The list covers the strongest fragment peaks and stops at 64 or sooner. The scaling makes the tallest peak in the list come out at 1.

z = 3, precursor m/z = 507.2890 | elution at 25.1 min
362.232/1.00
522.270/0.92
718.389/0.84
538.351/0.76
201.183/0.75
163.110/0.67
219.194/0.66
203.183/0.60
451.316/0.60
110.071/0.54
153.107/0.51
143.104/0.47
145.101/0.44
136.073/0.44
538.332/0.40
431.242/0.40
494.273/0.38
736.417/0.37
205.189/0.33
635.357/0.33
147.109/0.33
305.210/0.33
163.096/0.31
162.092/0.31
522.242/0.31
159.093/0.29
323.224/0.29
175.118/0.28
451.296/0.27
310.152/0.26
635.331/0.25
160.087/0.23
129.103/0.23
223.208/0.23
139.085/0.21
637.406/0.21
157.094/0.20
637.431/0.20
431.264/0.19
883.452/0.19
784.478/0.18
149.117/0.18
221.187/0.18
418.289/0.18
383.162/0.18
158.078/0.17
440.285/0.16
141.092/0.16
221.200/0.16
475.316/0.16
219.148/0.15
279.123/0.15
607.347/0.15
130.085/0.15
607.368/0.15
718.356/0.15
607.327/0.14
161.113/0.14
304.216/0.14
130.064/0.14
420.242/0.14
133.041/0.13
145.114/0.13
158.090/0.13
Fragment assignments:
m/z 451.316: y1 +K(itraq8)
m/z 538.351: y2 +S
m/z 637.431: y3 +V
m/z 784.478: y4 +F
m/z 362.232: b1 +(itraq8)-G
m/z 522.270: b2 +C(cam)
m/z 635.357: b3 +L
m/z 883.452: b5 +TF
m/z 718.389: b4-H2O
m/z 494.273: a2
m/z 607.347: a3
m/z 305.210: tag ion
Leading candidate: (itraq8)-GC(cam)LTFVSK(itraq8), 90%
Theoretical neutral mass: 1518.8690 Da
Precursor error: -15.6 ppm
Intensity explained: 29%
Stretches of unproven order: none

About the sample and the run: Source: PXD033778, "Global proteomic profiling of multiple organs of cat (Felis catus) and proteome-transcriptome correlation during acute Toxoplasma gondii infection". The biological source of the sample is Felis catus. Experimental condition: time: 7 days post-infection. Digestion of the proteins employed trypsin. Instrument for these spectra: TripleTOF 5600.